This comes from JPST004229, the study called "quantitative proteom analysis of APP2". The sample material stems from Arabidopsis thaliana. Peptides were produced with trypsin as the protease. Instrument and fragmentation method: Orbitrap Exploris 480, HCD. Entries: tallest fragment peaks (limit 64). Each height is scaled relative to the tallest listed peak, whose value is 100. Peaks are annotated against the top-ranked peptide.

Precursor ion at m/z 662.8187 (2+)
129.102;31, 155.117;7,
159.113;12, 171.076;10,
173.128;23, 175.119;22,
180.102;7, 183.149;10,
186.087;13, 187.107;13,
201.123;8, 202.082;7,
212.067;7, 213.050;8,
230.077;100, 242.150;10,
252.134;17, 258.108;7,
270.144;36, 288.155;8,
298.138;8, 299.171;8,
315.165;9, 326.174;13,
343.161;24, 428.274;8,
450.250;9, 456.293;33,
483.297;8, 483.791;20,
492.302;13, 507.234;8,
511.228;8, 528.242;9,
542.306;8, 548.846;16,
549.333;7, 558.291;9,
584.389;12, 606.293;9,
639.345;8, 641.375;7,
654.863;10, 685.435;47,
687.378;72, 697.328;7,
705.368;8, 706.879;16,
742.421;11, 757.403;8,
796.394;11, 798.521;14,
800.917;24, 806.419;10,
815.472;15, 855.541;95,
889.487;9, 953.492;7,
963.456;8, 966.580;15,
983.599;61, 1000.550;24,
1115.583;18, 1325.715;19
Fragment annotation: y1 at 175.12, y4 at 507.23, y5-CH4SO at 542.31, y6-CH4SO at 641.38, y6 at 705.37, y7-CH4SO at 742.42, y7 at 806.42, y8-CH4SO at 889.49, y8 at 953.49
What it could be:
1. ADGQFTVVANM[Oxidation]R, probability 0.90
Calculated monoisotopic mass: 1323.6241 Da | Precursor error: -1.0 ppm | Share of listed intensity explained: 8% | Residues the ladder does not order: A1-Q4, A9-M11
Likely co-fragmented peptide: VSTVSTSPIDGQKPGTSGLR (3+), giving b2 at 187.11, b3 at 288.16, y7 at 687.38, y8 at 815.47, y10 at 1000.55, y11 at 1115.58, y13 at 1325.72